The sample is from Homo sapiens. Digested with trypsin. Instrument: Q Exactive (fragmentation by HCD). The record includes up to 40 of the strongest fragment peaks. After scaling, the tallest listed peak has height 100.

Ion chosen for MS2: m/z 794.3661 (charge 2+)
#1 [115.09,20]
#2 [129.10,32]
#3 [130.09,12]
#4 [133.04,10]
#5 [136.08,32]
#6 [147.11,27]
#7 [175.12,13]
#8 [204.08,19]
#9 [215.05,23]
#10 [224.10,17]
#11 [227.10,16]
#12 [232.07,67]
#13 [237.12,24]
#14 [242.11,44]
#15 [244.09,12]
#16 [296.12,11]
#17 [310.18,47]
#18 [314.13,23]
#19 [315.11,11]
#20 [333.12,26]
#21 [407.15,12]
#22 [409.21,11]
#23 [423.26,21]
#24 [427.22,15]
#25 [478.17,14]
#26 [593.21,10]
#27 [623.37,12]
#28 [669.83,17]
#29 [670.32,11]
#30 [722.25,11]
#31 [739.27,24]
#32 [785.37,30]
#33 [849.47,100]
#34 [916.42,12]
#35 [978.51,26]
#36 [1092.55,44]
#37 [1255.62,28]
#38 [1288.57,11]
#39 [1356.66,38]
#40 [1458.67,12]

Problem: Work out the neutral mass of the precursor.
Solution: Mass (neutral) 1586.718 Da, computed as (m/z − 1.00728) × 2.

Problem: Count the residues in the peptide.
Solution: 13 residues long.

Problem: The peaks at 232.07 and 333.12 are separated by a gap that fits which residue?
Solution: Subtraction gives 101.05, which matches the residue mass of threonine (T) (101.05).

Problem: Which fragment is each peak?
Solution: 147.11 [y1 +K] | 310.18 [y2 +Y] | 423.26 [y3 +I] | 623.37 [y5 +SL] | 849.47 [y7 +PE] | 978.51 [y8 +E] | 1092.55 [y9 +N] | 1255.62 [y10 +Y] | 1356.66 [y11 +T] | 232.07 [b2 +AC(cam)] | 333.12 [b3 +T] | 739.27 [b6 +YNE] | 129.10 [y1-H2O] | 130.09 [y1-NH3] | 669.83 [y11-H2O 2+] | 670.32 [y11-NH3 2+] | 315.11 [b3-H2O] | 478.17 [b4-H2O] | 593.21 [b5-NH3] | 722.25 [b6-NH3] | 204.08 [a2] | 785.37 [precursor-H2O 2+] | 227.10 [EP internal] | 296.12 [PES-H2O internal] | 314.13 [PES internal] | 427.22 [PESL internal] | 133.04 [immonium C(cam)] | 136.08 [immonium Y]

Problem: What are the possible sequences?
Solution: AC(cam)TYNEPESLIYK (0.99)

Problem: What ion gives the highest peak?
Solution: What appears at m/z 849.47 is y7, namely the last 7 residues (PESLIYK), charge 1+.

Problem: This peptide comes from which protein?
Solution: Protein polybromo-1 (PBRM1, Q86U86), residues 735 to 747.